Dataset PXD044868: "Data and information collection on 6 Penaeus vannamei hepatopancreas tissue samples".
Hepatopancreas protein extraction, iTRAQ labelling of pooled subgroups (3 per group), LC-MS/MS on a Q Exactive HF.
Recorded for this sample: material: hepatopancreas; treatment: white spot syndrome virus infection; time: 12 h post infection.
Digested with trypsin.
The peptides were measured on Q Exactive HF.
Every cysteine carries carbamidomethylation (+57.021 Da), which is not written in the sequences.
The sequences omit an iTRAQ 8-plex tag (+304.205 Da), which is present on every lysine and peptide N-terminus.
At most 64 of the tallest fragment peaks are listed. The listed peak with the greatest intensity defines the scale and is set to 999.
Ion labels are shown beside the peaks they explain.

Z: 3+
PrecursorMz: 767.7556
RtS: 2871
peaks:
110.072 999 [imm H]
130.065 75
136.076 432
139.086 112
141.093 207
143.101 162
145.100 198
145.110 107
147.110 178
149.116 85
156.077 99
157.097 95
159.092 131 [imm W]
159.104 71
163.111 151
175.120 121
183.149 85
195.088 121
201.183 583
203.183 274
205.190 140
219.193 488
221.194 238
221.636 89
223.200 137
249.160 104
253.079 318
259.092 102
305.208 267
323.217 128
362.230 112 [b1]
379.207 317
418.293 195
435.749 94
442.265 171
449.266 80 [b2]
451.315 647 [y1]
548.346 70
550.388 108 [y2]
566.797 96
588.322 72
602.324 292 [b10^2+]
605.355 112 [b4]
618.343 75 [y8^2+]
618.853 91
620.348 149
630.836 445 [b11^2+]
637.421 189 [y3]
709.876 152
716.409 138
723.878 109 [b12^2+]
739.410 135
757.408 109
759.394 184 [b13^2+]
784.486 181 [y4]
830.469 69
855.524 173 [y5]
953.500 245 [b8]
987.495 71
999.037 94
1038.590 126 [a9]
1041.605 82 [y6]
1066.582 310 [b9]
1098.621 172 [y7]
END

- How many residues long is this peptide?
  Its length is 17 residues.

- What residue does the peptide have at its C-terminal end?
  Lysine, symbol K.

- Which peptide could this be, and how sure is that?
  GSVGFGSGLHGWAFSVK (confidence 99%)

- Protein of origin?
  Elongation factor 2 (C7M84_017234, A0A423SKS4), residues 215 to 231; the same sequence is also encoded elsewhere (other genes: 2).

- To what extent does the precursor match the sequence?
  From the calculated m/z, 767.7582, an error of -3.4 ppm follows.

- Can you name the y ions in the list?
  y1, y2, y3, y4, y5, y6, y7 and y8.